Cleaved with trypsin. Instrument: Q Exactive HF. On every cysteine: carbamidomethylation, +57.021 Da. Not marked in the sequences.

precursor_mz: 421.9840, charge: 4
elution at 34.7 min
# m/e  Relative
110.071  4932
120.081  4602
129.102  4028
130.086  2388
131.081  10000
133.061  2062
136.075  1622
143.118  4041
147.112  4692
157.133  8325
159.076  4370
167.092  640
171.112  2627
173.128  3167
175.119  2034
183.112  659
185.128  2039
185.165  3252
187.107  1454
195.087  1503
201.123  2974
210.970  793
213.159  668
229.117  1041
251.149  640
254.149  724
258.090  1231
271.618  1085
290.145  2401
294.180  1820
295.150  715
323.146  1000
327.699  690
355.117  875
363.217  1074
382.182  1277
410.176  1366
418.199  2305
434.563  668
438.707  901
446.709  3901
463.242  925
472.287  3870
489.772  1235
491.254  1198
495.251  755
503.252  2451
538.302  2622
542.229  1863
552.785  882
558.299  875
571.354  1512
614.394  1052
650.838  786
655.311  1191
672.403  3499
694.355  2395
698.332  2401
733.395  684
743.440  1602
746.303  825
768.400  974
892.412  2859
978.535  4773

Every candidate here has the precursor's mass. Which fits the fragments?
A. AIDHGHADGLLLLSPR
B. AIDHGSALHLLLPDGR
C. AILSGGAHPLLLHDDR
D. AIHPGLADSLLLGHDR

Best fit: C
The b and y ions that match come to 3 for A, 2 for B, 13 for C and 3 for D.

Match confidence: 0.99
Peak annotations: 175.119 (y1), 290.145 (y2), 542.229 (y4), 271.618 (y4(2+)), 655.311 (y5), 768.400 (y6), 978.535 (y8), 489.772 (y8(2+)), 558.299 (y9(2+)), 650.838 (y12(2+)), 694.355 (y13(2+)), 463.242 (y13(3+)), 185.128 (b2), 157.133 (a2), 323.146 (int. GGAH), 110.071 (imm. H)